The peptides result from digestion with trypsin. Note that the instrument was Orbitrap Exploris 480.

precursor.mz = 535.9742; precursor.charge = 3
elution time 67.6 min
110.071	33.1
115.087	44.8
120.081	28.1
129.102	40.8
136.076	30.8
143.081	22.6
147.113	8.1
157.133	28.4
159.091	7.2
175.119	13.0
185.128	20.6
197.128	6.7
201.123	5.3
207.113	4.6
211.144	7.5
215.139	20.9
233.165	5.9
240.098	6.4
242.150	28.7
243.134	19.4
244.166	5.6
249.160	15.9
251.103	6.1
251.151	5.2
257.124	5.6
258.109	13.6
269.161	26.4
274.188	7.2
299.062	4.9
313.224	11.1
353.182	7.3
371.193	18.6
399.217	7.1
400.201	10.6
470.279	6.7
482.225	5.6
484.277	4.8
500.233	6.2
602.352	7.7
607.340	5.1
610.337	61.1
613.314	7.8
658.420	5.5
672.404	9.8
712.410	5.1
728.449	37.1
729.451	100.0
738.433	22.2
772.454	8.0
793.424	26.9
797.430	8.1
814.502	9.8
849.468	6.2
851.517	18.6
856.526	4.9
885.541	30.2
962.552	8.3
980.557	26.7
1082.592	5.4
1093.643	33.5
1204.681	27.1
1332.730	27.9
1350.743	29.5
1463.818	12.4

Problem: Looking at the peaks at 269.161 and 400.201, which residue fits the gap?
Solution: The spacing comes out at 131.040. That corresponds to methionine (M), residue mass 131.040.

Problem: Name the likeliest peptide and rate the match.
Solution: AALEQLELKPIMHL, probability 99%

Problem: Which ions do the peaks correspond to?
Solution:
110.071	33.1 H immonium
115.087	44.8 a(2)
120.081	28.1 ?
129.102	40.8 ?
136.076	30.8 ?
143.081	22.6 b(2)
147.113	8.1 ?
157.133	28.4 ?
159.091	7.2 ?
175.119	13.0 ?
185.128	20.6 ?
197.128	6.7 ?
201.123	5.3 ?
207.113	4.6 ?
211.144	7.5 ?
215.139	20.9 ?
233.165	5.9 ?
240.098	6.4 ?
242.150	28.7 ?
243.134	19.4 ?
244.166	5.6 ?
249.160	15.9 ?
251.103	6.1 ?
251.151	5.2 y(2)-H2O
257.124	5.6 ?
258.109	13.6 ?
269.161	26.4 y(2)
274.188	7.2 ?
299.062	4.9 ?
313.224	11.1 ?
353.182	7.3 int LEQ-H2O
371.193	18.6 int LEQ
399.217	7.1 ?
400.201	10.6 y(3)
470.279	6.7 int KPIM
482.225	5.6 ?
484.277	4.8 int LEQL
500.233	6.2 int EQLE
602.352	7.7 y(10)-H2O++
607.340	5.1 ?
610.337	61.1 y(5)
613.314	7.8 ?
658.420	5.5 ?
672.404	9.8 ?
712.410	5.1 ?
728.449	37.1 ?
729.451	100.0 ?
738.433	22.2 y(6)
772.454	8.0 ?
793.424	26.9 ?
797.430	8.1 ?
814.502	9.8 ?
849.468	6.2 ?
851.517	18.6 y(7)
856.526	4.9 ?
885.541	30.2 ?
962.552	8.3 y(8)-H2O
980.557	26.7 y(8)
1082.592	5.4 ?
1093.643	33.5 ?
1204.681	27.1 y(10)-NH3
1332.730	27.9 y(11)-H2O
1350.743	29.5 y(11)
1463.818	12.4 y(12)

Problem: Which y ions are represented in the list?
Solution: y2, y3, y5, y6, y7, y8, y11 and y12.